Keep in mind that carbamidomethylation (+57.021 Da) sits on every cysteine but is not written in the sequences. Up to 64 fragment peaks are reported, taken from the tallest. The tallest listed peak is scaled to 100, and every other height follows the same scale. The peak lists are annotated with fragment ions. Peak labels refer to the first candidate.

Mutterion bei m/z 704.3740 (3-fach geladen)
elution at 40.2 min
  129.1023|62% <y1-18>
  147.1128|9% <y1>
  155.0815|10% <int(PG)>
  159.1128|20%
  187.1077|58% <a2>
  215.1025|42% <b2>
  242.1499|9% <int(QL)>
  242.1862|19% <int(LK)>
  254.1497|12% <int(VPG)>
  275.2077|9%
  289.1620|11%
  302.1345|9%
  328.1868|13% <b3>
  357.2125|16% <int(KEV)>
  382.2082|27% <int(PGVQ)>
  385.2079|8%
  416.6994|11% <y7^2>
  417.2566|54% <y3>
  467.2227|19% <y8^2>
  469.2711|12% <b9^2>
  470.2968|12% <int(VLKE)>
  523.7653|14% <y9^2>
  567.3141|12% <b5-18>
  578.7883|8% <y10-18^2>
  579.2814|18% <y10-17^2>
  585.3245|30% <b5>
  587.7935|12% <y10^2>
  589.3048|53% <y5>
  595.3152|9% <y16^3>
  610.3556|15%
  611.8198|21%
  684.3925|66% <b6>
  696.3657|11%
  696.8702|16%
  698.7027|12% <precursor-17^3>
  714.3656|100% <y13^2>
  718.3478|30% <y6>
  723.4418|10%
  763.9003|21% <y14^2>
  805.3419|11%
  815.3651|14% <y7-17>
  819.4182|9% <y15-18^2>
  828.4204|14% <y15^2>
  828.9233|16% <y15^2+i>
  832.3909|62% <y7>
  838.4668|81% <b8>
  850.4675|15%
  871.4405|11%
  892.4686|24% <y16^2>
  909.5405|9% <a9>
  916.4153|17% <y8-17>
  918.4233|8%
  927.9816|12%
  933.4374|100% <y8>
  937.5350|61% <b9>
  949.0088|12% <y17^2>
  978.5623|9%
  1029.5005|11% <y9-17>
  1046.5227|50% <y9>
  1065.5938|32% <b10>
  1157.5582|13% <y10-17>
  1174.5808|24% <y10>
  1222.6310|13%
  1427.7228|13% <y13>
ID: DVLKEVPGVQLTNEGDNRK
Assignment confidence: 99%
Mods: none; Matched intensity: 86%; Protein: Colicin I receptor (cirA, P17315); Species: Escherichia coli; Order not shown by the fragments: D1-V2, P7-G8, G15-D16, N17-R18

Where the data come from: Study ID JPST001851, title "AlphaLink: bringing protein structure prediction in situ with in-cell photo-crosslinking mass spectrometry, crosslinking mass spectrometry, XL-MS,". Sample from Escherichia coli. Conditions of this sample: run type: fraction series; strain: K12; material: cells; treatment: photo-leucine labelling and in-cell UV crosslinking; dose: 0.75 mM photo-leucine; time: 22 h growth; medium: M9 minimal medium with 0.2% glucose; extract: membrane fraction, crosslinked peptides enriched by SCX and SEC; fraction: SCX20_SEC10. The digesting enzyme was trypsin. Which instrument? Orbitrap Fusion Lumos.